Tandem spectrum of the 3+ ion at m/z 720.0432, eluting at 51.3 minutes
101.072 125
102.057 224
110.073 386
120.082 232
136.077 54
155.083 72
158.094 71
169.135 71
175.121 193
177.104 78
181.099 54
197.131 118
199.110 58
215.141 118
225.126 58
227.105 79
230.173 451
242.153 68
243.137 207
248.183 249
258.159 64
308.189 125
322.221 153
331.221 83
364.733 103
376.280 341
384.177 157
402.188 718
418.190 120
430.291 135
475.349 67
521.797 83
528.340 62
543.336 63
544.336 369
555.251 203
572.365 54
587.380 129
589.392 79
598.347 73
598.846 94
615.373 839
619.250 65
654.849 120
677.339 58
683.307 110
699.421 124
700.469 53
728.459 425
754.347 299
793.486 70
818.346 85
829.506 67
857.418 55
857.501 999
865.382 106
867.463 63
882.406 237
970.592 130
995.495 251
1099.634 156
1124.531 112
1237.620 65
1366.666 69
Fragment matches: 175.121 -> y1 +R, 619.250 -> y4 +HC(cam)M(ox), 818.346 -> y6 +AQ, 331.221 -> b1 +(tmt)-T, 430.291 -> b2 +V, 544.336 -> b3 +N, 615.373 -> b4 +A, 728.459 -> b5 +L, 857.501 -> b6 +E, 970.592 -> b7 +I, 1099.634 -> b8 +E, 158.094 -> y1-NH3, 258.159 -> y2-CH4SO, 418.190 -> y3-CH4SO, 555.251 -> y4-CH4SO, 683.307 -> y5-CH4SO, 754.347 -> y6-CH4SO, 882.406 -> y7-CH4SO, 995.495 -> y8-CH4SO, 1124.531 -> y9-CH4SO, 1237.620 -> y10-CH4SO, 1366.666 -> y11-CH4SO, 598.347 -> b4-NH3, 587.380 -> a4, 829.506 -> a6, 101.072 -> imm Q, 102.057 -> imm E, 110.073 -> imm H, 230.173 -> tag ion
Proposed peptide: (tmt)-TVNALEIELQAQHC(cam)M(ox)R
Confidence: 98%
Chemical formula: C87[13C]4H153N26[15N]O29S2
Calculated mass: 2157.0873 Da
Bond coverage: 11 of 15
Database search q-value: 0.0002
Precursor neutral mass: 2157.108 Da
Order not fixed by the main ion series: L9-Q10, A11-Q12, H13-M15

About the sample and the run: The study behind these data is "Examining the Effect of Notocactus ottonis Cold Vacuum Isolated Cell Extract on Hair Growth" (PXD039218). The sample: organism: Mus musculus; material: skin; treatment: vehicle (propylene glycol, ethanol, water); time: 1 week; fraction: 4. Digested with trypsin. How were the spectra acquired? On Q Exactive, using HCD.